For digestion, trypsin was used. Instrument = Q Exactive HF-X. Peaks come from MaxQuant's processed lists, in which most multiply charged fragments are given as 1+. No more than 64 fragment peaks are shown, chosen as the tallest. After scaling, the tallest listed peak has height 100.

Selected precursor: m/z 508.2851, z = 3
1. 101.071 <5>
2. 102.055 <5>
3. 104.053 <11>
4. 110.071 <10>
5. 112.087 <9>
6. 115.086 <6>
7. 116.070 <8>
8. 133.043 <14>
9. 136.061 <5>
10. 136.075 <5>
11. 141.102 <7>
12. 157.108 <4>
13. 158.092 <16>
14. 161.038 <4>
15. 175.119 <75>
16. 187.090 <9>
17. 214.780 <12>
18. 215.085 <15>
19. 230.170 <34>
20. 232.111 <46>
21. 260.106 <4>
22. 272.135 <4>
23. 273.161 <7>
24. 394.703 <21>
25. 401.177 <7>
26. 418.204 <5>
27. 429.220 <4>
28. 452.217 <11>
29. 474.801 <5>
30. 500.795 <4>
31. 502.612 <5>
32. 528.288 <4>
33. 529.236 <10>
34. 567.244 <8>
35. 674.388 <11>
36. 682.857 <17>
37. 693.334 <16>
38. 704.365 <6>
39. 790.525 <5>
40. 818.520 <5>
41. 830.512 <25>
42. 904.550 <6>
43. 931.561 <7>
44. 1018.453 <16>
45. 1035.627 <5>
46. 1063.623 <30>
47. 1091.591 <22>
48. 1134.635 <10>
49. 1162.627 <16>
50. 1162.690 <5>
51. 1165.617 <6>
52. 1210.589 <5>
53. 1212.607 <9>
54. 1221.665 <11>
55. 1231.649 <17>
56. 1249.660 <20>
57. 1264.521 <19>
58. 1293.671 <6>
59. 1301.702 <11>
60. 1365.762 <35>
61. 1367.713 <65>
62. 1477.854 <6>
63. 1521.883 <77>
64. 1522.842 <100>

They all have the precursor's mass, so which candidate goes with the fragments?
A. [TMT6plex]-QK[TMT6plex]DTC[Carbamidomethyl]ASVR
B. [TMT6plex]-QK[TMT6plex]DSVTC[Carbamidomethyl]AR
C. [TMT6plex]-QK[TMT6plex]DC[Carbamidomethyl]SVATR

Answer: A
b and y ion matches: 8 for A, 4 for B and 4 for C.

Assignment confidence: secure, 99%
Annotated peaks:
m/z 101.071: imm. Q
m/z 112.087: imm. R-NH3
m/z 133.043: imm. C(cam)
m/z 157.108: y1-H2O
m/z 158.092: y1-NH3
m/z 175.119: y1
m/z 230.170: intact tag
m/z 502.612: p-NH3+++
m/z 693.334: y6
m/z 830.512: b3
m/z 931.561: b4
m/z 1091.591: b5
m/z 1134.635: a6
m/z 1162.627: b6
m/z 1165.617: y8
m/z 1221.665: a7
m/z 1231.649: b7-H2O
m/z 1249.660: b7
m/z 1522.842: p